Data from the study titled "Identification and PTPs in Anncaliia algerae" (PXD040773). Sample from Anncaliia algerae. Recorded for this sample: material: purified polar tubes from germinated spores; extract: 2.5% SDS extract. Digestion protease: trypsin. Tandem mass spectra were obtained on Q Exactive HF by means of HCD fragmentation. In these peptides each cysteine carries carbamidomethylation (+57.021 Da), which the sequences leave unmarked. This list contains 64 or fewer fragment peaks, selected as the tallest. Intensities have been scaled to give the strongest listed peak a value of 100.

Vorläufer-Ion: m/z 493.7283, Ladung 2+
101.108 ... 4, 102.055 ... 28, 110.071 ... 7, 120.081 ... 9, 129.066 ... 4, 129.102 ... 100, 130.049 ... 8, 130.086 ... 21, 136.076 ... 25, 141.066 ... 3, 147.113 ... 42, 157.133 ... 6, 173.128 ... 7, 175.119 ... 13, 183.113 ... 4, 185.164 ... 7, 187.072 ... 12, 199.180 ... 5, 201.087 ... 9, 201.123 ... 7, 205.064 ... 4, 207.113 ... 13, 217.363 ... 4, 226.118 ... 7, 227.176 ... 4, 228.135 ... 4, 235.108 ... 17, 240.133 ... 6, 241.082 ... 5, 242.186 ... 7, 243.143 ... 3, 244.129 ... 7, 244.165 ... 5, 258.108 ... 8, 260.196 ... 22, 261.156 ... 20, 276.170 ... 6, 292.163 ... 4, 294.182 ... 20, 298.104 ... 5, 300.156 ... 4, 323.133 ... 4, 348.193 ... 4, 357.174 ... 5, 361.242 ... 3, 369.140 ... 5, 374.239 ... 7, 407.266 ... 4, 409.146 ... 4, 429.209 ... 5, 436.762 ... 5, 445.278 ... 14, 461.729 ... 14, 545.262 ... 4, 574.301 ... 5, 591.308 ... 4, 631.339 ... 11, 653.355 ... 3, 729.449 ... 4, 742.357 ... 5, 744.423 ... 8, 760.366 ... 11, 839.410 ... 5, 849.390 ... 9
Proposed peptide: M[+15.9949]GEEYTLK 0.99
Error: -0.6 ppm
Matched intensity: 44%
Bond coverage: 6 of 7
Taxon: Anncaliia algerae
Observed mass: 985.442 Da
Order not fixed by the main ion series: E4-Y5
Ion assignments:
147.113: y1
260.196: y2
361.242: y3
653.355: y5
839.410: y7
205.064: b2
129.102: y1-18
130.086: y1-17
242.186: y2-18
141.066: b2-64
461.729: precursor-64^2
101.108: K immonium
102.055: E immonium
136.076: Y immonium